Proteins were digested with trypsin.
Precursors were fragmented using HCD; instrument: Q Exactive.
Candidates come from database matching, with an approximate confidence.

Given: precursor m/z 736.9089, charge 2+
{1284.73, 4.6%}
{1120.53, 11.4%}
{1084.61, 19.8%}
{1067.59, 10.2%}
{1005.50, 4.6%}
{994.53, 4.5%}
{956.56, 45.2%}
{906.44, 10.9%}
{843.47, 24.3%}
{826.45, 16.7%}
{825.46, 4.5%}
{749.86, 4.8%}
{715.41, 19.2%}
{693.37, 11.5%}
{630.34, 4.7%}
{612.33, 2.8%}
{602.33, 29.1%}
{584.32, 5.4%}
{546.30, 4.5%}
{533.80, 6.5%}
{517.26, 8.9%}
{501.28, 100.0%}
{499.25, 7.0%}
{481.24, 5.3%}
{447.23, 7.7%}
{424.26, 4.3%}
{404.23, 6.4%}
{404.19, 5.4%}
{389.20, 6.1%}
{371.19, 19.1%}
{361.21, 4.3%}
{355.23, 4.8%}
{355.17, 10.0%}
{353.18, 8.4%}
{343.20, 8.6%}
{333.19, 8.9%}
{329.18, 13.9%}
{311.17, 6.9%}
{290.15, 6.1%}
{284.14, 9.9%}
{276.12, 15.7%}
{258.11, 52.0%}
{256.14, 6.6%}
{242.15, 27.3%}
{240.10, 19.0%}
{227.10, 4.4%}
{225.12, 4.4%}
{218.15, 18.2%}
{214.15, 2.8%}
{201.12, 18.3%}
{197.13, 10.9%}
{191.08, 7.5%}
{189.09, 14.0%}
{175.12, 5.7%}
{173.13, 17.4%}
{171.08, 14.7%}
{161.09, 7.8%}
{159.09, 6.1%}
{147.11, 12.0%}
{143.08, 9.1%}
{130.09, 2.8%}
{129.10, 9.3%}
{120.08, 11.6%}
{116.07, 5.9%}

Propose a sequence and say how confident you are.
STSLQLQLTPWAK
Assignment confidence: near certain

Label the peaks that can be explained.
y4+ 501.28; b3-H2O+ 258.11; y8+ 956.56; y5+ 602.33; y7+ 843.47; y9+ 1084.61; y6+ 715.41; b4-H2O+ 371.19; y2-NH3+ 201.12; y2+ 218.15; y7-NH3+ 826.45; b3+ 276.12; b2-H2O+ 171.08; b2+ 189.09; int(SLQ) 329.18; y1+ 147.11; y9-NH3+ 1067.59; int(PWA) 355.17; int(PW) 284.14; y1-H2O+ 129.10; b5+ 517.26; int(QLT) 343.20; a2+ 161.09; b5-H2O+ 499.25; int(SLQ-H2O) 311.17; int(PW-CO) 256.14; y9-H2O++ 533.80; y3+ 404.23; immonium W 159.09; b4+ 389.20; y5-H2O+ 584.32; b6+ 630.34; y11+ 1284.73; y7-H2O+ 825.46; a4+ 361.21; b6-H2O+ 612.33; y1-NH3+ 130.09
Looks chimeric with: AGLLDVTEEQMIR, charge 2, m/z 737.88; its peaks: y1+ 175.12; b3+ 242.15; b4+ 355.23; y7+ 906.44; y8+ 1005.50; y9+ 1120.53